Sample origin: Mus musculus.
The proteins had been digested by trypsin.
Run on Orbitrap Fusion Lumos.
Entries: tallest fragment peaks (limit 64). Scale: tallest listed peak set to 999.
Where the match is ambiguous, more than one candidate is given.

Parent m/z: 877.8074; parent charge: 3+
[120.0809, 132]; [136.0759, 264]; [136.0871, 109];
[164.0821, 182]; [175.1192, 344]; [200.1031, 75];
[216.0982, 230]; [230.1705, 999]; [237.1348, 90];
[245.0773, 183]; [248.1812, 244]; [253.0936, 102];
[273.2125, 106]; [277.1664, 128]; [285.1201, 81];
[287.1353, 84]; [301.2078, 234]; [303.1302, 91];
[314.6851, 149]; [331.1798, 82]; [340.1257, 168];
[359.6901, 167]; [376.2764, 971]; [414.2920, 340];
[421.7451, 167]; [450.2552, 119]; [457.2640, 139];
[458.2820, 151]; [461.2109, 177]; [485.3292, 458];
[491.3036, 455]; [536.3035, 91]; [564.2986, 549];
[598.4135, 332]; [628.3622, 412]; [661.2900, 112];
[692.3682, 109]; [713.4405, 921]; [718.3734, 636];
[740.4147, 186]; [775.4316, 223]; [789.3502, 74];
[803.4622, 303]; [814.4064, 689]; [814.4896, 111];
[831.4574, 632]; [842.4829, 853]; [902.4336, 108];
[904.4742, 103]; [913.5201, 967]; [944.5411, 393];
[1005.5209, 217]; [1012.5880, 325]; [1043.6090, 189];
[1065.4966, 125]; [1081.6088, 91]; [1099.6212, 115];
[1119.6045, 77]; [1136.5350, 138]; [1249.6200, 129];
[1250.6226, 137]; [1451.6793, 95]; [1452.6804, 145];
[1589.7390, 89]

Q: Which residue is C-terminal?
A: It is lysine (K).

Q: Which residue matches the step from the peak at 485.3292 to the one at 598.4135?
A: The spacing comes out at 113.0843. That corresponds to leucine or isoleucine (L/I), residue mass 113.0841.

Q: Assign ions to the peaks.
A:
| m/z | ion |
|---|---|
| 376.2764 | y1 |
| 491.3036 | y2 |
| 628.3622 | y3 |
| 314.6851 | y3++ |
| 775.4316 | y4 |
| 904.4742 | y5 |
| 1005.5209 | y6 |
| 301.2078 | b1 |
| 414.2920 | b2 |
| 485.3292 | b3 |
| 598.4135 | b4 |
| 713.4405 | b5 |
| 842.4829 | b6 |
| 913.5201 | b7 |
| 1012.5880 | b8 |
| 1099.6212 | b9 |
| 1081.6088 | b9-H2O |
| 273.2125 | a1 |
| 814.4896 | a6 |
| 200.1031 | int(AQ) |
| 216.0982 | int(SQ) |
| 245.0773 | int(DE) |
| 253.0936 | int(HD) |
| 285.1201 | int(SQS-H2O) |
| 287.1353 | int(QSA) |
| 303.1302 | int(SQS) |
| 120.0809 | immonium F |
| 230.1705 | intact tag |

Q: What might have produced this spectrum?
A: (tmt)-ALALDEAVSQSAQITEFHDK(tmt)
Probability: 99%
Other candidates: none close

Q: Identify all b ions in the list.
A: b1, b2, b3, b4, b5, b6, b7, b8 and b9.

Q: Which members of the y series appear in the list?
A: y1, y2, y3, y4, y5 and y6.

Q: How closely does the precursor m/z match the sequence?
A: Against the calculated m/z of 877.8059, the error is +1.8 ppm.